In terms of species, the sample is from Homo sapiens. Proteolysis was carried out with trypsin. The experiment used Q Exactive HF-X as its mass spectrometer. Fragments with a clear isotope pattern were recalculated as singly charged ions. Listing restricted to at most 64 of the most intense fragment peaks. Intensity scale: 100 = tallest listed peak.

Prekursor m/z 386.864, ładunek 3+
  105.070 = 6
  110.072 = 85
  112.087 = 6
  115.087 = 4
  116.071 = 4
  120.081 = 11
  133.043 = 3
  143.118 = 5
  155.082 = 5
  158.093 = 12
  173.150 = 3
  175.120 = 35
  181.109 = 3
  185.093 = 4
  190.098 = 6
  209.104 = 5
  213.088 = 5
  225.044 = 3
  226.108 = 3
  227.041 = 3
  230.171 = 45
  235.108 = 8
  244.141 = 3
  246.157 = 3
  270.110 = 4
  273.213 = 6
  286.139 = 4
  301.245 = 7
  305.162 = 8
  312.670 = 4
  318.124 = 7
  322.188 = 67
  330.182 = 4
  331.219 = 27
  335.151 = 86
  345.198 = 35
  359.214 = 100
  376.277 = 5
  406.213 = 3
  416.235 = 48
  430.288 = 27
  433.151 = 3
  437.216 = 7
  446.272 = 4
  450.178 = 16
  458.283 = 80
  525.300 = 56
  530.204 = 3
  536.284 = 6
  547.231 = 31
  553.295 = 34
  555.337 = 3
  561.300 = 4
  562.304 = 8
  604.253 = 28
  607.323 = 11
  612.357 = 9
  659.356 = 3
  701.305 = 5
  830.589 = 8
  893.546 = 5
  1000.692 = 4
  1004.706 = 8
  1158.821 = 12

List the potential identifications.
(tmt)-EVPGPDC(cam)R (0.99)

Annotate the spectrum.
112.09 is Imm-R-NH3, 133.04 is Imm-C(cam), 155.08 is internal PG, 158.09 is y1-NH3, 175.12 is y1, 185.09 is internal PD-CO, 213.09 is internal PD, 230.17 is intact tag, 270.11 is internal GPD, 318.12 is y2-NH3, 331.22 is a1, 335.15 is y2, 359.21 is b1, 430.29 is a2, 433.15 is y3-NH3, 450.18 is y3, 458.28 is b2, 530.20 is y4-NH3, 547.23 is y4, 555.34 is b3, 604.25 is y5, 612.36 is b4, 701.31 is y6

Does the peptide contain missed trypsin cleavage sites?
Missed sites: 0.

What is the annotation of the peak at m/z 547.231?
Identity of m/z 547.231: y4 - the last 4 residues (PDCR), charge 1+.

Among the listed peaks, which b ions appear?
b1, b2, b3 and b4.